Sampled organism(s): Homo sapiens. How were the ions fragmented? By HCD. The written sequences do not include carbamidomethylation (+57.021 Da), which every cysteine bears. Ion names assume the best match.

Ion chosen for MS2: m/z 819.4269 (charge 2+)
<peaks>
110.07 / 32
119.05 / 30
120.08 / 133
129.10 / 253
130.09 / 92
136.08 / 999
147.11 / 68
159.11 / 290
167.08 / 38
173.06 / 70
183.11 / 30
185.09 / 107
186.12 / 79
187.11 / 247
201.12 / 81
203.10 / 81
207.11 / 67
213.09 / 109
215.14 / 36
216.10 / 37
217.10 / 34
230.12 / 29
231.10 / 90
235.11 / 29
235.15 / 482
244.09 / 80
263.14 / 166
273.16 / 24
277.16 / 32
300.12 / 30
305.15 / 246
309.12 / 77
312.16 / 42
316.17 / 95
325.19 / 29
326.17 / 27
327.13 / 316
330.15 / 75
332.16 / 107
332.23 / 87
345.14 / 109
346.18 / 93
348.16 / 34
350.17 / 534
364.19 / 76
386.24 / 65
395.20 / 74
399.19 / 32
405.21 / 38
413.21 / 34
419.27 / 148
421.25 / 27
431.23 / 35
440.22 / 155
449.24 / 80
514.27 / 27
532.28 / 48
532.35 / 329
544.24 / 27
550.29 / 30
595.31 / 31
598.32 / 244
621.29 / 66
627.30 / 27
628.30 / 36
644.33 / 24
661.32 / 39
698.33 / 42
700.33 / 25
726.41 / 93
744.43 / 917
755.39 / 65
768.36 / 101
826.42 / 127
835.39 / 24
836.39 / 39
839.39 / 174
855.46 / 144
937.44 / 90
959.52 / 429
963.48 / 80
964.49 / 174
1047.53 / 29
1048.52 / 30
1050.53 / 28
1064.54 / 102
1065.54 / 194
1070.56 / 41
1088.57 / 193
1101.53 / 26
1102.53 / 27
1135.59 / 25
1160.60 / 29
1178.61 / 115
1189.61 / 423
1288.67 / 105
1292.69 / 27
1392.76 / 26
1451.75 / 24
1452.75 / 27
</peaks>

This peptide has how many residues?
15 amino acid residues.

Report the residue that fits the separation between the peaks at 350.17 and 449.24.
That is a gap of 99.07, so it matches valine (V) (residue mass 99.07).

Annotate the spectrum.
147.11  y1 +K
332.23  y3 +GK
419.27  y4 +S
532.35  y5 +L
744.43  y7 +PD
959.52  y9 +SQ
1088.57  y10 +E
1189.61  y11 +T
595.31  y11^2
1288.67  y12 +V
1451.75  y13 +Y
187.11  b2 +SV
350.17  b3 +Y
449.24  b4 +V
550.29  b5 +T
129.10  y1-H2O
130.09  y1-NH3
855.46  y8-NH3
1070.56  y10-H2O
332.16  b3-H2O
431.23  b4-H2O
532.28  b5-H2O
661.32  b6-H2O
159.11  a2
421.25  a4
183.11  internal VT-H2O
185.09  internal PD-CO
186.12  internal GK
201.12  internal VT
203.10  internal TE-CO
213.09  internal PD
216.10  internal SQ
231.10  internal TE
235.15  internal VY-CO
263.14  internal VY
273.16  internal SGK
326.17  internal PDL
327.13  internal ESQ-H2O
345.14  internal ESQ
346.18  internal YVT-H2O
364.19  internal YVT
386.24  internal LSGK
598.32  internal PDLSGK
136.08  immonium Y
1452.75  y13 iso1

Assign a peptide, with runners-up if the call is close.
SVYVTESQPDLSGKK
Assignment confidence: almost certain, 99%

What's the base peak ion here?
The ion immonium Y accounts for m/z 136.08: the immonium ion of tyrosine.

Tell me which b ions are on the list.
b2, b3, b4 and b5.